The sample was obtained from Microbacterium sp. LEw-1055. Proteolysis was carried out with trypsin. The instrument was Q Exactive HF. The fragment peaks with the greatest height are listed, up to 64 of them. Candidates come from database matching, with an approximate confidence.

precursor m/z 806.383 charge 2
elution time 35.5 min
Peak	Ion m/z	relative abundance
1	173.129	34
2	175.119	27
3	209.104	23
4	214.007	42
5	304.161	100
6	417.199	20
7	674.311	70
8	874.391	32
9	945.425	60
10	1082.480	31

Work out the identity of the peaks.
y1 +R = 175.119, y2 +E = 304.161, y6 = 674.311, y8 +AE = 874.391, y9 +A = 945.425, y10 +H = 1082.480, b4 = 417.199, a2 = 173.129, int HA = 209.104

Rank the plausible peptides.
1) SISEIHAAEPSADER	confident

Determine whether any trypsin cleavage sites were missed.
Zero missed sites.

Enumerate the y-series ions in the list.
y1, y2, y6, y8, y9 and y10.

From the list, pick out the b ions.
b4.

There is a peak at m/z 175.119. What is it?
m/z 175.119 = y1; the last residue (R), charge 1+.